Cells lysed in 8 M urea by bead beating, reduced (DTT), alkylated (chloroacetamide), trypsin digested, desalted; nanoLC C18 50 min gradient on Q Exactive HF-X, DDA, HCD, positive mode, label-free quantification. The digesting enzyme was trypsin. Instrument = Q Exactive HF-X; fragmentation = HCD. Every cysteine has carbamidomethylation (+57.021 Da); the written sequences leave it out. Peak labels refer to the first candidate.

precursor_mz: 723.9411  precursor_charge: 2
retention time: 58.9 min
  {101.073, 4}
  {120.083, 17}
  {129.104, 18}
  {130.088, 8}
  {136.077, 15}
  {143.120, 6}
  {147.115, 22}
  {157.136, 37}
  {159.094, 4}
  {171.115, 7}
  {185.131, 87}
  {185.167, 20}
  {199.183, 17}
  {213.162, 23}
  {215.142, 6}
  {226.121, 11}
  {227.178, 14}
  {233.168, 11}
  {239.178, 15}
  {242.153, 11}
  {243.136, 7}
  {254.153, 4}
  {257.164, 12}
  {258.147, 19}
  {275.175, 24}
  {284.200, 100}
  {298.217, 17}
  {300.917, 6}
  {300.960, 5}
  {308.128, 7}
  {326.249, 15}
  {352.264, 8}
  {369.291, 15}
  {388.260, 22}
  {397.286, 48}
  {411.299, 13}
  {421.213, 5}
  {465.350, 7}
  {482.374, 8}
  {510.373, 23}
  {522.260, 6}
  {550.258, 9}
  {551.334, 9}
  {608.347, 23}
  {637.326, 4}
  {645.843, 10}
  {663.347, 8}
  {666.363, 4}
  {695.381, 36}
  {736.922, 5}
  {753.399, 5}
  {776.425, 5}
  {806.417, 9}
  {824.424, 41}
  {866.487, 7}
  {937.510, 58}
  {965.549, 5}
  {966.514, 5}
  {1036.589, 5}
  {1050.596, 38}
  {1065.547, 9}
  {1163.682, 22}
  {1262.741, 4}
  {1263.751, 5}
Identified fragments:
- y1+ +K, 147.115
- y2+ +Q, 275.175
- y3+ +I, 388.260
- y5+ +GY, 608.347
- y6+ +S, 695.381
- y7+ +E, 824.424
- y8+ +L, 937.510
- y9+ +L, 1050.596
- y10+ +L, 1163.682
- y11+ +V, 1262.741
- b2+ +AL, 185.131
- b3+ +V, 284.200
- b4+ +L, 397.286
- b5+ +L, 510.373
- y1-H2O+, 129.104
- y1-NH3+, 130.088
- y2-H2O+, 257.164
- y2-NH3+, 258.147
- y7-H2O+, 806.417
- a2+, 157.136
- a4+, 369.291
- a5+, 482.374
- internal LV-CO, 185.167
- internal LL-CO, 199.183
- internal LV, 213.162
- internal LE-CO, 215.142
- internal LL, 227.178
- internal IQ, 242.153
- internal LE, 243.136
- internal SGY, 308.128
- internal LVL, 326.249
- internal SGYI, 421.213
- Q immonium, 101.073
- Y immonium, 136.077
- y11+ iso1, 1263.751
Matches: {"ALVLLLESGYIQK": "99%"}
PTMs: none; Theoretical neutral mass: 1445.8494 Da; Precursor mass error: +12.6 ppm; Matched intensity: 78%; Bond coverage: 10 of 12; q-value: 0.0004; Protein's organism: Carnobacterium maltaromaticum; Observed mass: 1445.868 Da